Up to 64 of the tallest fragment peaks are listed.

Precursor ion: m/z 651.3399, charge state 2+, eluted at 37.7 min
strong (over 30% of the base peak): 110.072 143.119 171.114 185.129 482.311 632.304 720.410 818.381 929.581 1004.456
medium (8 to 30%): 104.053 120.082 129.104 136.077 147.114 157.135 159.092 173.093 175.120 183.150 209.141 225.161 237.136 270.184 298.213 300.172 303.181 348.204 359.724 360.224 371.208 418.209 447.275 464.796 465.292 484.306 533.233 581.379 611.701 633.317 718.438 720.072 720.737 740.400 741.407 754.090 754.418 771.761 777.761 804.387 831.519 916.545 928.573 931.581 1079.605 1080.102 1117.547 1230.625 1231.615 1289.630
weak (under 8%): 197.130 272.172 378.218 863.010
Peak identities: y1 +R = 175.120 | y3 +AG = 303.181 | y4 +D = 418.209 | y5 +D = 533.233 | y6 +V = 632.304 | y7 +W = 818.381 | y8 +W = 1004.456 | y9 +L = 1117.547 | b2 +LA = 185.129 | b3 +L = 298.213 | a2 = 157.135 | int ALW = 371.208 | imm(W) = 159.092
Peptide: LALWWVDDAGR (99%)
Elemental formula: C61H88N16O16; Monoisotopic mass: 1300.6564 Da; Mass error: +6.8 ppm; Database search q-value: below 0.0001; Protein match: AMP-dependent synthetase/ligase (DEACI_2845, A0A8S0WGT2); Location: 43-53; Protein's organism: Acididesulfobacillus acetoxydans; Order not fixed by the main ion series: L1-A2, A9-G10
Likely also present: GLVATPDDVRETVFGLPLHVPPLR [z=4] - b2 = 171.114 | b3 = 270.184 | y4 = 482.311 | y5 = 581.379 | y6 = 718.438 | y7 = 831.519 | y8 = 928.573

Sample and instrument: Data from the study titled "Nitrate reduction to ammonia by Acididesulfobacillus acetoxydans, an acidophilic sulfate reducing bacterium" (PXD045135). Sample source (organism): Acididesulfobacillus acetoxydans. Recorded for this sample: strain: DSM 29876; material: cells; medium: anoxic basal medium with glycerol and yeast extract; time: mid-exponential phase; treatment: nitrate as electron acceptor (20 mM nitrate). Digestion protease: trypsin. Fragment spectra were generated by HCD and measured on Orbitrap Exploris 480.